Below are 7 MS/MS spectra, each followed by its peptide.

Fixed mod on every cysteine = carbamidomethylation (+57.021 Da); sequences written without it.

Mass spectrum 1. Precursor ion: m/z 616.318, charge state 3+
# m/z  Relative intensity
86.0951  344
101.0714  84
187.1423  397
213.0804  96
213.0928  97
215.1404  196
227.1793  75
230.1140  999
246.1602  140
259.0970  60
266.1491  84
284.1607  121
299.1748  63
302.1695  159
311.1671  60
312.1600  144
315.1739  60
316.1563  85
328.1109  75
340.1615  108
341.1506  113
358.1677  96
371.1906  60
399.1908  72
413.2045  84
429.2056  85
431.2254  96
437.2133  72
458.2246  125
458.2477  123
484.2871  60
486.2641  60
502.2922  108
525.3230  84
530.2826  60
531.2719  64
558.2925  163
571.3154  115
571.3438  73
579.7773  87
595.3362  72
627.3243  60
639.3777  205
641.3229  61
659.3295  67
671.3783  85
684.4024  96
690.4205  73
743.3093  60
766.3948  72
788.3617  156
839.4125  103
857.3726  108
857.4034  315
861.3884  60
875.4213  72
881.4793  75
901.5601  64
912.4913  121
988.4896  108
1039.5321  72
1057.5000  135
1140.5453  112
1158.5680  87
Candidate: TLSEVEESISTLISQPN
P(correct): 99%
Also possible: nothing close
Chemical formula: C78H131N19O32
Cleavages seen: 10 of 16
Protein match: COMM domain-containing protein 1 (COMMD1, Q8N668)
Residues whose order the peaks leave open: T1-L2, E4-V5, S8-I9, S10-T11, I13-S14, P16-N17
Explained peaks:
  86.10 L/I immonium
  101.07 Q immonium
  187.14 a2
  215.14 b2
  230.11 y2
  284.16 b3-18
  302.17 b3
  340.16 y3-18
  341.15 y3-17
  358.17 y3
  413.20 b4-18
  502.29 a5
  530.28 b5
  558.29 y5
  641.32 b6-18
  659.33 b6
  671.38 y6
  788.36 b7
  857.40 b8-18
  988.49 b9
  1057.50 b10-18
  1158.57 b11-18

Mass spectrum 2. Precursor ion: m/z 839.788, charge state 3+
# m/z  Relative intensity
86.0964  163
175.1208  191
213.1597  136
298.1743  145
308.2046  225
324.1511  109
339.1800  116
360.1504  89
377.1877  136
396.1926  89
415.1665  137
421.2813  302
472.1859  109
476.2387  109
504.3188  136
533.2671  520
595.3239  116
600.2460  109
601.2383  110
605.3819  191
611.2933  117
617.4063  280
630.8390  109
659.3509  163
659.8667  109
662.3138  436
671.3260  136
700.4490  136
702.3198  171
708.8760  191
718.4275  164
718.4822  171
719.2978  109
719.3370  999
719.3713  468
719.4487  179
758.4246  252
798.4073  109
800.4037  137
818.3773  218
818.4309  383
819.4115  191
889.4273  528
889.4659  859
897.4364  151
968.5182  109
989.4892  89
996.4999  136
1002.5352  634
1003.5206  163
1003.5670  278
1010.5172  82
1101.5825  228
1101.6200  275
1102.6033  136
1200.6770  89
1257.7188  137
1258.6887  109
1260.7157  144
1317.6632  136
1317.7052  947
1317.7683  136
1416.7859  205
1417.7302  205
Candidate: LPPLPVTPGMEGAGVVIAVGEGVSDR
P(correct): 90%
Also possible: nothing close
Chemical formula: C111H185N29O35S
Cleavages seen: 13 of 25
Protein match: Synaptic vesicle membrane protein VAT-1 homolog (VAT1, Q99536)
Residues whose order the peaks leave open: L1-P3, P5-V6, T7-M10, E11-G14, A18-V19, V23-D25
Explained peaks:
  86.10 L/I immonium
  175.12 y1
  213.16 int. VI
  308.20 b3
  360.15 y3-17
  415.17 int. PGME
  421.28 b4
  472.19 int. PGMEG
  476.24 y4
  504.32 int. PPLPV
  533.27 y5
  617.41 b6
  662.31 y6
  700.45 b7-18
  702.32 y7-17
  719.34 y7
  800.40 y8-18
  889.43 y9
  1002.54 y10
  1003.57 b10
  1101.58 y11
  1200.68 y12
  1317.71 b14
  1416.79 b15

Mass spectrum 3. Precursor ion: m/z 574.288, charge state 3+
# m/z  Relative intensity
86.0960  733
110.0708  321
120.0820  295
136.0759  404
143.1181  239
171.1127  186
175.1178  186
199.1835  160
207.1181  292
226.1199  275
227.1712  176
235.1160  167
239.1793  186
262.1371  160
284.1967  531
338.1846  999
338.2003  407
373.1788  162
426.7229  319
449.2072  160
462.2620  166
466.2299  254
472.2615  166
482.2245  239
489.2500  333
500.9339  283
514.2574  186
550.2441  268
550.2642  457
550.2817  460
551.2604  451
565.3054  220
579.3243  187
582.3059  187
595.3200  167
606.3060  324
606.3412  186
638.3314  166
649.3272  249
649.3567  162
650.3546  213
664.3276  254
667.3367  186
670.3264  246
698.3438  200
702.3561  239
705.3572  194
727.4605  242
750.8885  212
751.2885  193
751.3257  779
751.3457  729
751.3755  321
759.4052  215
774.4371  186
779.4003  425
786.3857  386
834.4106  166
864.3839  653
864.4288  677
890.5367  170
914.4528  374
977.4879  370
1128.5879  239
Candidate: YGPQFTLQHVPDYR
P(correct): 99%
Also possible: nothing close
Chemical formula: C80H113N21O22
Cleavages seen: 11 of 13
Residues whose order the peaks leave open: T6-L7, P11-D12
Explained peaks:
  86.10 L/I immonium
  110.07 H immonium
  120.08 F immonium
  136.08 Y immonium
  175.12 y1
  338.18 y2
  550.26 y4
  638.33 y10^2
  649.33 y5
  702.36 y11^2
  750.89 y12^2
  779.40 y13^2
  786.39 y6
  914.45 y7
  1128.59 y9

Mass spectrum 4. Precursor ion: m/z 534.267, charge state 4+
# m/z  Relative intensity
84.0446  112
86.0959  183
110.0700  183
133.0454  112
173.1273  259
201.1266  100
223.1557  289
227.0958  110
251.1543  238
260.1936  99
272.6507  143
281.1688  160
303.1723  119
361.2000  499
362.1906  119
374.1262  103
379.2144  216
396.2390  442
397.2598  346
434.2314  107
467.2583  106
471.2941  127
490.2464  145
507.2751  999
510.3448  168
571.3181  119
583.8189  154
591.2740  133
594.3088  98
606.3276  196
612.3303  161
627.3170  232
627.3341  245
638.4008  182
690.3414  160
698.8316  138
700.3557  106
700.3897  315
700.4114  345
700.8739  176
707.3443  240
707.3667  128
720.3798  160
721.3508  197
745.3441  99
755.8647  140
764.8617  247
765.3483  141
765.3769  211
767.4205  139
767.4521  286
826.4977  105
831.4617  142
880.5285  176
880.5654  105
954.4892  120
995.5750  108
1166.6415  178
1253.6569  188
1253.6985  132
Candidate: HIQQVDCSGNDLEQLHIK
P(correct): 99%
Also possible: nothing close
Chemical formula: C89H144N28O31S
Cleavages seen: 14 of 17
Protein match: Nuclear pore complex protein Nup98-Nup96 (NUP98, P52948)
Residues whose order the peaks leave open: H1-I2, G9-N10, I17-K18
Explained peaks:
  84.04 E-18 immonium
  86.10 L/I immonium
  110.07 H immonium
  133.05 C(cam) immonium
  223.16 a2
  251.15 b2
  260.19 y2
  361.20 b3-18
  362.19 b3-17
  379.21 b3
  397.26 y3
  490.25 b4-17
  507.28 b4
  510.34 y4
  583.82 y10^2
  606.33 b5
  627.33 y11^2
  638.40 y5
  698.83 y12-17^2
  707.34 y12^2
  721.35 b6
  755.86 y13-18^2
  764.86 y13^2
  767.45 y6
  880.53 y7
  995.58 y8
  1166.64 y10
  1253.66 y11

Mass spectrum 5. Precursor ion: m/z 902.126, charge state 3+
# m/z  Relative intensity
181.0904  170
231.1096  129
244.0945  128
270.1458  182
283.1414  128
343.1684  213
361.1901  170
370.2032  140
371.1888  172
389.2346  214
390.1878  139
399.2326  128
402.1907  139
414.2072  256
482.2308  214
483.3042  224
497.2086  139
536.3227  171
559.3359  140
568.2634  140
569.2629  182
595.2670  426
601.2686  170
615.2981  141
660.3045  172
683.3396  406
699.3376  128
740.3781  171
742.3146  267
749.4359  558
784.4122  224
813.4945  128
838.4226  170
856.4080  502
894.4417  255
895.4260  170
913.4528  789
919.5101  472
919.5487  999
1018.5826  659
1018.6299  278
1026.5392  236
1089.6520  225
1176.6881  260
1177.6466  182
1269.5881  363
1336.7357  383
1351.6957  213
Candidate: AVENPTATEIQDVCSAVGLNVFLEK
P(correct): 90%
Also possible: nothing close
Chemical formula: C117H190N30O41S
Cleavages seen: 6 of 24
Protein match: Signal recognition particle 19 kDa protein (SRP19, P09132)
Residues whose order the peaks leave open: A1-A7, T8-D12, V13-S15, G18-F22, L23-K25
Explained peaks:
  371.19 int. EIQ
  389.23 y3
  536.32 y10-18^2
  595.27 b6-17
  683.34 b7
  895.43 b9-18
  919.51 y8
  1018.58 y9
  1089.65 y10
  1269.59 b12

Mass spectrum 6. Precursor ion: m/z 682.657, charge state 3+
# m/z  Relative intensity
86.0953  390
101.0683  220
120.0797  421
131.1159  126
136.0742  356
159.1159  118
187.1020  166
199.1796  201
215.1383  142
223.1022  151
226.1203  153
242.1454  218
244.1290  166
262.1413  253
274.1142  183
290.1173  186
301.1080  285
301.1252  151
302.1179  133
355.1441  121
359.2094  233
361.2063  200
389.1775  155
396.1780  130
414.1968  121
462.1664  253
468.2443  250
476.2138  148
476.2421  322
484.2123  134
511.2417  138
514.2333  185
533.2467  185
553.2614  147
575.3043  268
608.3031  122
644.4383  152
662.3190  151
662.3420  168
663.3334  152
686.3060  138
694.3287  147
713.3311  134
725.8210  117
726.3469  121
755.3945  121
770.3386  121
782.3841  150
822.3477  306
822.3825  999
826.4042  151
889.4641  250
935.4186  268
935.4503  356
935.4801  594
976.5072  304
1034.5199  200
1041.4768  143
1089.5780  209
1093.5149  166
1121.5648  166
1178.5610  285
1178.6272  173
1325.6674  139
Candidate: GDQIGSYFGSVLCSVDVDK
P(correct): 99%
Also possible: nothing close
Chemical formula: C88H136N22O32S
Cleavages seen: 12 of 18
Protein match: Integrin alpha-2 (ITGA2, P17301)
Residues whose order the peaks leave open: G1-I4, G5-Y7, D18-K19
Explained peaks:
  86.10 L/I immonium
  120.08 F immonium
  136.07 Y immonium
  244.13 y2-18
  262.14 y2
  361.21 y3
  414.20 b4
  462.17 int. CSVD
  476.24 y4
  575.30 y5
  662.34 y6
  663.33 y12^2
  822.38 y7
  935.45 y8
  1034.52 y9
  1093.51 b11-18
  1121.56 y10
  1178.56 y11

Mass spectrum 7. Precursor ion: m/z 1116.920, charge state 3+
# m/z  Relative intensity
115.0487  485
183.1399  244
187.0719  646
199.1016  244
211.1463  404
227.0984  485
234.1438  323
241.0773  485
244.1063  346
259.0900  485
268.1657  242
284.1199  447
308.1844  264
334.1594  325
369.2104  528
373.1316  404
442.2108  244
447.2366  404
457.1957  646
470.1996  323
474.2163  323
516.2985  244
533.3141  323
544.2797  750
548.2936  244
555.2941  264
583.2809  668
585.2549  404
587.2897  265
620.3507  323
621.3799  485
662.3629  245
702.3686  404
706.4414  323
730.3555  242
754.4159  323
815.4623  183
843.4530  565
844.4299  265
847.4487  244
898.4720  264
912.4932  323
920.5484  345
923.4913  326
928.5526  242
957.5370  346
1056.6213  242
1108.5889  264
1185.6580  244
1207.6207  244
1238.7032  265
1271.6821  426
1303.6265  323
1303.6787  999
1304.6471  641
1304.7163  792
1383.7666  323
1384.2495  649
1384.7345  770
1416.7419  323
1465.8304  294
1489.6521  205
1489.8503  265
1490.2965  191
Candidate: GGEEPLPEGLFWLLVTGHIPTEEQVSWLSK
P(correct): 90%
Also possible: nothing close
Chemical formula: C156H234N36O46
Cleavages seen: 10 of 29
Protein match: Citrate synthase, mitochondrial (CS, O75390)
Residues whose order the peaks leave open: P7-L10, F11-H18, P20-V25, W27-L28, S29-K30
Explained peaks:
  115.05 b2
  234.14 y2
  373.13 b4
  457.20 int. PTEE
  470.20 b5
  533.31 y4
  544.28 y9-18^2
  583.28 b6
  585.25 int. PTEEQ
  620.35 y5
  702.37 y6-17
  847.45 y15-18^2
  1185.66 y20^2
  1303.68 y11
  1416.74 y12

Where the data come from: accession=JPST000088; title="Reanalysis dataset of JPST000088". This one is from Homo sapiens. Cleavage enzyme: trypsin. Acquisition instrument: TripleTOF 5600.